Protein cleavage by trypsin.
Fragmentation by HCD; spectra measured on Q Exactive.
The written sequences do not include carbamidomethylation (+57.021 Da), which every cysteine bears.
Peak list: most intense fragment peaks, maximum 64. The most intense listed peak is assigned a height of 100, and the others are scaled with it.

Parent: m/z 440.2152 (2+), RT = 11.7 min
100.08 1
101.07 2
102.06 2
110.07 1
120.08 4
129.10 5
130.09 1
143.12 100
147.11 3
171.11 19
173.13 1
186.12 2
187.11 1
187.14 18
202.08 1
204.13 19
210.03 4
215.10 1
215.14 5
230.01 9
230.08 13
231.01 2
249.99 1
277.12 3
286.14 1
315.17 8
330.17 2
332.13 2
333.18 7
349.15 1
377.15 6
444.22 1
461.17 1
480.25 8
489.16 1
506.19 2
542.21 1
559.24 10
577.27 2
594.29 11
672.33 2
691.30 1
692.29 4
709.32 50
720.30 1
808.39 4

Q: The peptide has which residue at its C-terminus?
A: Lysine, K.

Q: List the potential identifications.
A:
1. AVDNFEGK 99%

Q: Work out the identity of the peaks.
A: 102.06 = imm. E; 120.08 = imm. F; 129.10 = y1-H2O; 130.09 = y1-NH3; 143.12 = a2; 147.11 = y1; 171.11 = b2; 186.12 = y2-H2O; 187.11 = y2-NH3; 202.08 = DN-CO internal; 204.13 = y2; 215.10 = VD internal; 230.08 = DN internal; 277.12 = FE internal; 286.14 = b3; 315.17 = y3-H2O; 333.18 = y3; 377.15 = DNF internal; 480.25 = y4; 506.19 = DNFE internal; 577.27 = y5-NH3; 594.29 = y5; 691.30 = y6-H2O; 692.29 = y6-NH3; 709.32 = y6; 808.39 = y7

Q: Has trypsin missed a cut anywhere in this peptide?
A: No missed sites.

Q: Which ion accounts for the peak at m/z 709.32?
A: The ion observed at m/z 709.32 is y6. It represents the last 6 residues (DNFEGK), charge 1+.